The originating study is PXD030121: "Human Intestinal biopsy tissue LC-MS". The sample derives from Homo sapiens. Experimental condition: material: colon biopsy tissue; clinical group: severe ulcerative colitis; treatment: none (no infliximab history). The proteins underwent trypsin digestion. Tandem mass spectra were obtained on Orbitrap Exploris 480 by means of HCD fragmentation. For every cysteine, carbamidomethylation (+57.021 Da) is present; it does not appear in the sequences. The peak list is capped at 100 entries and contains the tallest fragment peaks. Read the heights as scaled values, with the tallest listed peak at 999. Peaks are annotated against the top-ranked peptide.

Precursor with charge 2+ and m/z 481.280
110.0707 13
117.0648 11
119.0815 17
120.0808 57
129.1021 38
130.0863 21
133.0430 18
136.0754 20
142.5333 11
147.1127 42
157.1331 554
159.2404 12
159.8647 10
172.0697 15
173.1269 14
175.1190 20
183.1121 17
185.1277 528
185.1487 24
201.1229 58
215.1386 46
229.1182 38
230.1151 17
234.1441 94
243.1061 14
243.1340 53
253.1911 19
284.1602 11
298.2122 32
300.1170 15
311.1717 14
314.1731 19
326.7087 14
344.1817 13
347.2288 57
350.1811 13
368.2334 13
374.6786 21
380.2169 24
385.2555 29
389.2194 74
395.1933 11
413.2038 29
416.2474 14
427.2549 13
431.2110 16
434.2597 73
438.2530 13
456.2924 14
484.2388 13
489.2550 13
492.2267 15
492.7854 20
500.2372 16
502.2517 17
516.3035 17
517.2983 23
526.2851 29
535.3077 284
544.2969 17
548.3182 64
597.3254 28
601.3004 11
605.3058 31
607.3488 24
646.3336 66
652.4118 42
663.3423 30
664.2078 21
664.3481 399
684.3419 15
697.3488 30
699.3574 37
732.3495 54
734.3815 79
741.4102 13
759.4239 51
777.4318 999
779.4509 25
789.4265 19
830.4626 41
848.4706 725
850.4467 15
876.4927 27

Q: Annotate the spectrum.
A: 147.1127 is y1 +K | 234.1441 is y2 +S | 347.2288 is y3 +L | 434.2597 is y4 +S | 535.3077 is y5 +T | 664.3481 is y6 +E | 777.4318 is y7 +L | 389.2194 is y7²⁺ | 848.4706 is y8 +A | 185.1277 is b2 +IA | 298.2122 is b3 +L | 427.2549 is b4 +E | 129.1021 is y1-H2O | 130.0863 is y1-NH3 | 416.2474 is y4-H2O | 517.2983 is y5-H2O | 646.3336 is y6-H2O | 759.4239 is y7-H2O | 380.2169 is y7-H2O²⁺ | 830.4626 is y8-H2O | 597.3254 is b6-H2O | 157.1331 is a2 | 173.1269 is int(SL-CO) | 183.1121 is int(SL-H2O) | 201.1229 is int(SL) | 215.1386 is int(LE-CO) | 243.1340 is int(LE) | 314.1731 is int(ALE) | 344.1817 is int(LET) | 431.2110 is int(LETS)

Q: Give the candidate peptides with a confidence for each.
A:
1. IALETSLSK, 99%
Apparently also in the isolation window: LDADYPLR, 2+, precursor 481.75. Ions: 175.1190 is y1 | 229.1182 is b2 | 385.2555 is y3 | 548.3182 is y4 | 663.3423 is y5 | 734.3815 is y6